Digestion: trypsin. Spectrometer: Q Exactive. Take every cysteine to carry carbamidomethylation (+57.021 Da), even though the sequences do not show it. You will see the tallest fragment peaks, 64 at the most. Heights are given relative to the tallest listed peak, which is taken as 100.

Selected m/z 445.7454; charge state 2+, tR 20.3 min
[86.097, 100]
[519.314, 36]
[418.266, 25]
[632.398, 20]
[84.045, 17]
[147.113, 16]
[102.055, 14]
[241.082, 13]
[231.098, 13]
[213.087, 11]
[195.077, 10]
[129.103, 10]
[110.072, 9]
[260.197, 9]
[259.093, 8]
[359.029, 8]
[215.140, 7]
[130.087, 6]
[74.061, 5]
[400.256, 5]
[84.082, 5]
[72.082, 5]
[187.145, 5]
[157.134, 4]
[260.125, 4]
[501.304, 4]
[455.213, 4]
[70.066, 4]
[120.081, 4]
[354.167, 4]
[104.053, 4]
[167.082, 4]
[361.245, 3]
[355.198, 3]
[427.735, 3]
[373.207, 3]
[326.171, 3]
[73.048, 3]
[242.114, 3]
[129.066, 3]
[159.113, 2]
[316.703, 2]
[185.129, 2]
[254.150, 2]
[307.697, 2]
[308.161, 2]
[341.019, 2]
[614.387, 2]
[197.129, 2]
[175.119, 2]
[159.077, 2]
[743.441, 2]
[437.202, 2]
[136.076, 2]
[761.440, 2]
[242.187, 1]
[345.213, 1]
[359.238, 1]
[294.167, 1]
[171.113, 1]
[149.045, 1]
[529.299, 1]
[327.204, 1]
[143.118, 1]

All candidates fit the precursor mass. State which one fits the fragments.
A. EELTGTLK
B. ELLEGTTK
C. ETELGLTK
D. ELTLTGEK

The peptide is EELTGTLK (A). Ion matches (b and y): 9 for A, 2 for B, 5 for C and 2 for D.

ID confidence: 99%
Identified fragments: 147.113 y1+, 260.197 y2+, 361.245 y3+, 418.266 y4+, 519.314 y5+, 632.398 y6+, 316.703 y6++, 761.440 y7+, 259.093 b2+, 129.103 y1-H2O+, 130.087 y1-NH3+, 242.187 y2-H2O+, 400.256 y4-H2O+, 501.304 y5-H2O+, 614.387 y6-H2O+, 307.697 y6-H2O++, 241.082 b2-H2O+, 354.167 b3-H2O+, 455.213 b4-H2O+, 102.055 a1+, 231.098 a2+, 159.077 internal TG, 187.145 internal LT-CO, 197.129 internal LT-H2O, 215.140 internal LT, 242.114 internal TGT-H2O, 260.125 internal TGT, 373.207 internal LTGT, 74.061 imm T, 84.045 imm E-H2O, 84.082 imm K-NH3, 86.097 imm L/I